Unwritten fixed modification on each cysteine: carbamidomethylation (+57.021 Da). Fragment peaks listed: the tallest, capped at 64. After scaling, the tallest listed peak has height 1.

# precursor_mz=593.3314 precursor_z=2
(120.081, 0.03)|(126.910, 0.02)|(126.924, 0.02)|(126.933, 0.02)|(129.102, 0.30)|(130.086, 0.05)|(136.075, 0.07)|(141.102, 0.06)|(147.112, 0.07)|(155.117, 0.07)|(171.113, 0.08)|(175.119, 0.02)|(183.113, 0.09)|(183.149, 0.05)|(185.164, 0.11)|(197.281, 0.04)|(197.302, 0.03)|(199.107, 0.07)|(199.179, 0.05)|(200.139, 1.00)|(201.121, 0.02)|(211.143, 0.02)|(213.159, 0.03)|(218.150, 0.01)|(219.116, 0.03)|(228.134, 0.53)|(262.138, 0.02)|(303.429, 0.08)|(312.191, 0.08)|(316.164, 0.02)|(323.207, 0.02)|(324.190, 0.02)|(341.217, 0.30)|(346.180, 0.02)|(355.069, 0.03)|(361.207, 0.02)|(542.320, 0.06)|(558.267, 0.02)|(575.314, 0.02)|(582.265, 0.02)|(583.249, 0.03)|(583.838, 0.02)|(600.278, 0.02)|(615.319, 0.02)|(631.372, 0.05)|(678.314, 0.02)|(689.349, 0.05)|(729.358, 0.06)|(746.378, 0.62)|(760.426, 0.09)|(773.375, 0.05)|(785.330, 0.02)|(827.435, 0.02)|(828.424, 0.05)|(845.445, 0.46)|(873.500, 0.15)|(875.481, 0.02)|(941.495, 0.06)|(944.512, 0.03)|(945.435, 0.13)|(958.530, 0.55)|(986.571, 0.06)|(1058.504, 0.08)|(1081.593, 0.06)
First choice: NILVGNNNTVK (0.99)
Mods: none
Chemical formula: C50H88N16O17
Explained intensity: 69%
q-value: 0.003
From protein: Tyrosine-protein kinase (Src42A, A0A2B4RMG5)
Organism: Stylophora pistillata
Precursor neutral mass: 1184.648 Da
Order taken from the database: N1-I2, N7-V10
Labelled peaks:
| m/z | ion |
|---|---|
| 129.102 | y1-H2O |
| 130.086 | y1-NH3 |
| 147.112 | y1 |
| 183.113 | int(TV-H2O) |
| 185.164 | int(LV-CO) |
| 200.139 | a2 |
| 201.121 | int(TV) |
| 213.159 | int(LV) |
| 228.134 | b2 |
| 323.207 | b3-H2O |
| 324.190 | b3-NH3 |
| 341.217 | b3 |
| 575.314 | y5 |
| 689.349 | y6 |
| 746.378 | y7 |
| 827.435 | y8-H2O |
| 828.424 | y8-NH3 |
| 845.445 | y8 |
| 941.495 | y9-NH3 |
| 958.530 | y9 |

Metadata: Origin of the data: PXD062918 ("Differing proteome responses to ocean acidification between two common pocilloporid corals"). The sample originates from Stylophora pistillata. Experimental condition: material: whole body tissue; treatment: seawater pCO2 ~940 ppm; time: 62 days; medium: seawater at 28 C; method: Q Exactive HF, label-free. Digestion: trypsin. Precursor fragmentation: HCD.